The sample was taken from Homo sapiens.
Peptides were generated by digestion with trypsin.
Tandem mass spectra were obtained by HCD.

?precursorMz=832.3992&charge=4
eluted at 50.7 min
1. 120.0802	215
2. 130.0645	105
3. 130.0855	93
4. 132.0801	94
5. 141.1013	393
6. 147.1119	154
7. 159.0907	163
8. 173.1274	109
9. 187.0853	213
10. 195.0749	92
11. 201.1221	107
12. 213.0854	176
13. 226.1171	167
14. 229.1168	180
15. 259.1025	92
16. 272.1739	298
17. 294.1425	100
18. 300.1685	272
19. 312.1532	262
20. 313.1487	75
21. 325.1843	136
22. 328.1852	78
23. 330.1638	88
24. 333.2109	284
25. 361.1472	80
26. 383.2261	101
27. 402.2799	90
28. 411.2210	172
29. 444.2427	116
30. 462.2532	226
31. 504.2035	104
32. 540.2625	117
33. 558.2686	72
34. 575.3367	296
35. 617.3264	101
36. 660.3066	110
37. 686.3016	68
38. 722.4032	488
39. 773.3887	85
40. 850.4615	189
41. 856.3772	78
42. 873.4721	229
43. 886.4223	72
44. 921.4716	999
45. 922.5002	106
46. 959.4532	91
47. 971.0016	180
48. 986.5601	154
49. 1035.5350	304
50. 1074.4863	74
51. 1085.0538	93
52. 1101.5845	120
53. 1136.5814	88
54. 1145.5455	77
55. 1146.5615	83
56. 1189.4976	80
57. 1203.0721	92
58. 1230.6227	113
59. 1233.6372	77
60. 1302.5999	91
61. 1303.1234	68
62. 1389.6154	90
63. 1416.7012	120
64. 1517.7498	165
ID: LWSNGFSLDDGELRPYNEPTNAQFLESVK
ID confidence: probable, 90%
Other contenders: none close
Calculated monoisotopic mass: 3325.5891 Da | Share of listed intensity explained: 42% | Bond coverage: 11 of 28 | From protein: UBX domain-containing protein 2B (UBXN2B, Q14CS0) | Position in protein: 148-176 | Taxon: Homo sapiens | Observed mass: 3325.568 Da
Assignments:
1. 120.0802	215 [immonium F]
2. 130.0645	105 [?]
3. 130.0855	93 [y_1-NH3]
4. 132.0801	94 [?]
5. 141.1013	393 [?]
6. 147.1119	154 [y_1]
7. 159.0907	163 [immonium W]
8. 173.1274	109 [?]
9. 187.0853	213 [?]
10. 195.0749	92 [?]
11. 201.1221	107 [?]
12. 213.0854	176 [?]
13. 226.1171	167 [?]
14. 229.1168	180 [?]
15. 259.1025	92 [int(SNG)]
16. 272.1739	298 [a_2]
17. 294.1425	100 [?]
18. 300.1685	272 [b_2]
19. 312.1532	262 [int(LES-H2O)]
20. 313.1487	75 [int(PTN)]
21. 325.1843	136 [?]
22. 328.1852	78 [?]
23. 330.1638	88 [int(LES)]
24. 333.2109	284 [y_3]
25. 361.1472	80 [?]
26. 383.2261	101 [?]
27. 402.2799	90 [?]
28. 411.2210	172 [?]
29. 444.2427	116 [y_4-H2O]
30. 462.2532	226 [y_4]
31. 504.2035	104 [int(PYNE)]
32. 540.2625	117 [?]
33. 558.2686	72 [b_5]
34. 575.3367	296 [y_5]
35. 617.3264	101 [y_11²⁺]
36. 660.3066	110 [?]
37. 686.3016	68 [?]
38. 722.4032	488 [y_6]
39. 773.3887	85 [?]
40. 850.4615	189 [y_7]
41. 856.3772	78 [?]
42. 873.4721	229 [?]
43. 886.4223	72 [?]
44. 921.4716	999 [?]
45. 922.5002	106 [?]
46. 959.4532	91 [?]
47. 971.0016	180 [?]
48. 986.5601	154 [?]
49. 1035.5350	304 [y_9]
50. 1074.4863	74 [?]
51. 1085.0538	93 [?]
52. 1101.5845	120 [?]
53. 1136.5814	88 [y_10]
54. 1145.5455	77 [y_20-NH3²⁺]
55. 1146.5615	83 [?]
56. 1189.4976	80 [?]
57. 1203.0721	92 [?]
58. 1230.6227	113 [?]
59. 1233.6372	77 [y_11]
60. 1302.5999	91 [?]
61. 1303.1234	68 [y_23-NH3²⁺]
62. 1389.6154	90 [?]
63. 1416.7012	120 [?]
64. 1517.7498	165 [?]